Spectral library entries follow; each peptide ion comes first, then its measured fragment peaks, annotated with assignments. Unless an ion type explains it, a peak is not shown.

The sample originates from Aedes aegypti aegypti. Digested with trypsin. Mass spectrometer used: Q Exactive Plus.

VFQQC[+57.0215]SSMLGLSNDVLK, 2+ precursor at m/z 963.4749
845.474 100% <y8>;
675.367 71% <y6>;
101.071 70% <imm. Q>;
120.081 65% <imm. F>;
958.552 54% <y9>;
219.149 52% <a2>;
147.112 50% <y1>;
1423.683 49% <y13>;
375.203 47% <b3>;
1263.660 43% <y12>;
257.124 43% <internal-QQ>;
129.102 40% <y1-H2O>;
247.144 39% <b2>;
260.197 38% <y2>;
276.133 34% <internal-FQ>;
831.397 24% <y15-H2O^2+>;
588.334 23% <y5>;
788.449 23% <y7>;
1551.759 22% <y14>;
130.086 19% <y1-NH3>;
503.260 17% <b4>;
404.193 16% <internal-FQQ>;
474.292 14% <y4>;
663.292 13% <b5>;
359.265 13% <y3>;
767.371 12% <y14-H2O^2+>
ID confidence: confident

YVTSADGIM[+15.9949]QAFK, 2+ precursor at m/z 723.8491
235.144 100% <a2>;
136.076 98% <imm. Y>;
263.139 36% <b2>;
1184.557 30% <y11>;
1120.559 24% <y11-CH4SO>;
129.102 19% <y1-H2O>;
925.441 18% <y8>;
120.081 18% <imm. F>;
810.415 17% <y7>;
147.113 16% <y1>;
1083.512 15% <y10>;
640.311 14% <y5>;
171.076 12% <internal-TS-H2O>;
996.483 12% <y9>;
1019.516 11% <y10-CH4SO>;
861.447 9% <y8-CH4SO>;
493.272 9% <y4>;
189.087 8% <internal-TS>;
294.178 8% <y2>;
130.086 8% <y1-NH3>;
201.122 7% <internal-VT>;
364.186 6% <b3>;
173.129 6% <internal-VT-CO>;
576.314 6% <y5-CH4SO>;
161.092 5% <internal-TS-CO>;
276.102 5% <internal-M[+15.9949]Q>;
1167.538 4% <y11-NH3>
ID confidence: confident